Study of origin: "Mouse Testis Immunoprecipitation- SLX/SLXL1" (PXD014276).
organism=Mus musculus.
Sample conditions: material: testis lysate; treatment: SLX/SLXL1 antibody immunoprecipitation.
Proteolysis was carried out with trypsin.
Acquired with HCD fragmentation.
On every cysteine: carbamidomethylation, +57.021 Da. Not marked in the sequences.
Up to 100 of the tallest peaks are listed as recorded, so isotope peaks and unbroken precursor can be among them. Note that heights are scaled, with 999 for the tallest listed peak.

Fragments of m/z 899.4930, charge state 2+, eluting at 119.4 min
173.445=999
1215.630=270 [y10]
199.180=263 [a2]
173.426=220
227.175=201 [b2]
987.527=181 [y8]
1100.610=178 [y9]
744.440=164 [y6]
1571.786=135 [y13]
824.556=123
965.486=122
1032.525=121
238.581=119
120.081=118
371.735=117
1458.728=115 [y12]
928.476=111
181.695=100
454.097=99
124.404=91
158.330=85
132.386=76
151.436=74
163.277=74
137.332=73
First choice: ILLDQDINELQTQVR
Certainty: 0.90
Runners-up: none found
Molecular formula: C77H132N22O27 | Calculated monoisotopic mass: 1796.9632 Da | Matched intensity: 36% | Bond coverage: 6 of 14 | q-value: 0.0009 | Species: Mus musculus | Order not fixed by the main ion series: D4-Q5, N8-E9, L10-R15